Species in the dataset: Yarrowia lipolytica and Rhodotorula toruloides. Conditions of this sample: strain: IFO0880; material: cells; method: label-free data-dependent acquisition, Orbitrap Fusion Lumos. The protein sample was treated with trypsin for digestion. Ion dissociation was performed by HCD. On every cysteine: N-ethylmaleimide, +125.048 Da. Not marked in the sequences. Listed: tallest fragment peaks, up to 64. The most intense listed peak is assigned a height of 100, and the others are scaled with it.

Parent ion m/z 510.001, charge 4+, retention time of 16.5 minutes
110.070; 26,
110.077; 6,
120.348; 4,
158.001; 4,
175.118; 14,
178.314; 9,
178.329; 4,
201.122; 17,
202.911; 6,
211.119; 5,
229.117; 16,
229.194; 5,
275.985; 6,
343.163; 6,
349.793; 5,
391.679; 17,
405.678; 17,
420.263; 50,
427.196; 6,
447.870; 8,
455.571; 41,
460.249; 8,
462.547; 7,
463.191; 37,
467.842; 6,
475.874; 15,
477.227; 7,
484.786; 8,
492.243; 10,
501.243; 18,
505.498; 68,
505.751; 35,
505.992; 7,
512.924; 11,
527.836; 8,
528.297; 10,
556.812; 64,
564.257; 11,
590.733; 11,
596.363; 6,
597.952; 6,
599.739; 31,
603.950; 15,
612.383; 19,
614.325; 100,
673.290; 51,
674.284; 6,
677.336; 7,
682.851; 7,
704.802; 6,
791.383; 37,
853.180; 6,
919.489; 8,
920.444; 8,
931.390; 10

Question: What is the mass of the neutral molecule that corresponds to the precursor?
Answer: The calculation (m/z − 1.00728) × 4 returns 2035.975 Da.

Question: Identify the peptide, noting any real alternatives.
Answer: ARGSEGDHDGSEARPVAVAR
Reliability: 0.99

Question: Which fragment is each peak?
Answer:
* 110.070 = imm. H
* 175.118 = y1
* 211.119 = b2-NH3
* 405.678 = b8^2
* 420.263 = y8^2
* 455.571 = y13^3
* 463.191 = b9^2
* 475.874 = b14^3
* 484.786 = y9^2
* 492.243 = y19^4
* 501.243 = b5
* 505.498 = prec-H2O^4
* 505.751 = prec-NH3^4
* 512.924 = y15^3
* 528.297 = y10^2
* 556.812 = y11^2
* 590.733 = b12-H2O^2
* 597.952 = b18^3
* 599.739 = b12^2
* 603.950 = y18^3
* 612.383 = y6
* 614.325 = y12^2
* 673.290 = b7
* 682.851 = y13^2
* 704.802 = b14-NH3^2
Apparently also in the isolation window: VENLM(+15.99)NQR (2+), giving b2 229.117, b3 343.163, y4 564.257, y5 677.336, y6 791.383